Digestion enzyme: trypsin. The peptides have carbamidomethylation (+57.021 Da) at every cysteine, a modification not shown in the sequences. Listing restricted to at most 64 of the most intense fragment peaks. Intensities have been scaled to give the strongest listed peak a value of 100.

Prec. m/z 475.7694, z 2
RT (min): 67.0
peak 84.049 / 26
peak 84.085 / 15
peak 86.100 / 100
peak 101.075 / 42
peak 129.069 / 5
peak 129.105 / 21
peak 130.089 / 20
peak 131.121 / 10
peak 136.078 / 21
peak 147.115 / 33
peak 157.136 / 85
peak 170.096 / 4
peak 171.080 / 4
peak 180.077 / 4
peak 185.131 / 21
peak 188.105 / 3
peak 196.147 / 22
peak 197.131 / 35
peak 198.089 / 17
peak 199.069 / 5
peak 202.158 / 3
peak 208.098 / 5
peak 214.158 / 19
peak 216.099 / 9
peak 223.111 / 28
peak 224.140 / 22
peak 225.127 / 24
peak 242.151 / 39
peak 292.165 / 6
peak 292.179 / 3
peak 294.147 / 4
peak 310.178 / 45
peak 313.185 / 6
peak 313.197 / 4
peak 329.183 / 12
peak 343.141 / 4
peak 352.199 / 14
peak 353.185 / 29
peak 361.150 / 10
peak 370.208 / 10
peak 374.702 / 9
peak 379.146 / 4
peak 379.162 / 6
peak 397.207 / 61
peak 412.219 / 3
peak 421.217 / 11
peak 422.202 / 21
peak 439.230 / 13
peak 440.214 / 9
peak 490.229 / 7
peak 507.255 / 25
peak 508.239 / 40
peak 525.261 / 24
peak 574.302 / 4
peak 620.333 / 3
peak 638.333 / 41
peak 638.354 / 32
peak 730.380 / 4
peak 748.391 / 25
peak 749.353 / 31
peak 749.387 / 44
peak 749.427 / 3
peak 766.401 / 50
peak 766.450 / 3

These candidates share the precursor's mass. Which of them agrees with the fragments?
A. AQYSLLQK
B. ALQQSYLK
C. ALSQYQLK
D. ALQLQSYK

D

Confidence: 99%
Peak labels: 136.078 Imm-Y, 147.115 y1, 157.136 a2, 185.131 b2, 188.105 QS-CO internal, 198.089 QS-H2O internal, 216.099 QS internal, 242.151 LQ internal, 292.165 y2-H2O, 310.178 y2, 313.185 b3, 329.183 LQS internal, 361.150 QSY-H2O internal, 370.208 QLQ internal, 374.702 y6-H2O++, 379.162 QSY internal, 397.207 y3, 507.255 y4-H2O, 508.239 y4-NH3, 525.261 y4, 620.333 y5-H2O, 638.354 y5, 748.391 y6-H2O, 749.387 y6-NH3, 766.401 y6